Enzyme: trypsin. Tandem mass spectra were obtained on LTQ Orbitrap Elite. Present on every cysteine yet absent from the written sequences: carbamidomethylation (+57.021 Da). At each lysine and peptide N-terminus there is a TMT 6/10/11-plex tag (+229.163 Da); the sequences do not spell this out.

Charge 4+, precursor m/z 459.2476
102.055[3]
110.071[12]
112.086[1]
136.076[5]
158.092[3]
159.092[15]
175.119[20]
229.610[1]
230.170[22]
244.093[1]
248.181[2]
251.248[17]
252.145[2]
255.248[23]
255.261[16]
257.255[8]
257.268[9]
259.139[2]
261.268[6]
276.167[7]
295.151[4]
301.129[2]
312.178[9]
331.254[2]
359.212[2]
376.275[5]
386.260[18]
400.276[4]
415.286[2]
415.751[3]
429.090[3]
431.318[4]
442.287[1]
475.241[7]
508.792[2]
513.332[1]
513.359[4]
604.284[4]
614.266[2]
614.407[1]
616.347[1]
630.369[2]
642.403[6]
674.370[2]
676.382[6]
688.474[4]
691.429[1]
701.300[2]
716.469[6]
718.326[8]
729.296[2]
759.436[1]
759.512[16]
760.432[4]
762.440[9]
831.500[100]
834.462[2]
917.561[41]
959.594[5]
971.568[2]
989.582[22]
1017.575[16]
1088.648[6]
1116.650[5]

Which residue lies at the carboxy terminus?
Arginine, R.

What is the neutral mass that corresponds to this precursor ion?
First m/z − 1.00728, then × 4: 1832.961 Da.

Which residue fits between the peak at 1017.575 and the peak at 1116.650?
The residue mass of valine (V) is 99.068, which matches the gap of 99.075.

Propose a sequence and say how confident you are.
EKDWVNEYHR
Confidence in the match: high, 99%

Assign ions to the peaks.
imm E at 102.06 | imm H at 110.07 | imm R-NH3 at 112.09 | imm Y at 136.08 | y1-NH3+ at 158.09 | imm W at 159.09 | y1+ at 175.12 | y3-NH3++ at 229.61 | cleaved tag at 230.17 | internal NE at 244.09 | y2-NH3+ at 295.15 | internal YH at 301.13 | y2+ at 312.18 | b1+ at 359.21 | y3+ at 475.24 | y4+ at 604.28 | a2+ at 688.47 | y5-NH3+ at 701.30 | b2+ at 716.47 | y5+ at 718.33 | b3+ at 831.50 | a4+ at 989.58 | b4+ at 1017.58 | a5+ at 1088.65 | b5+ at 1116.65

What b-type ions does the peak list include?
b1, b2, b3, b4 and b5.

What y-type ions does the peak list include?
y1, y2, y3, y4 and y5.

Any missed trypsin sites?
1, located after K2.

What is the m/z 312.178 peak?
The peak at m/z 312.178 comes from y2+, that is, the last 2 residues (HR), charge 1+.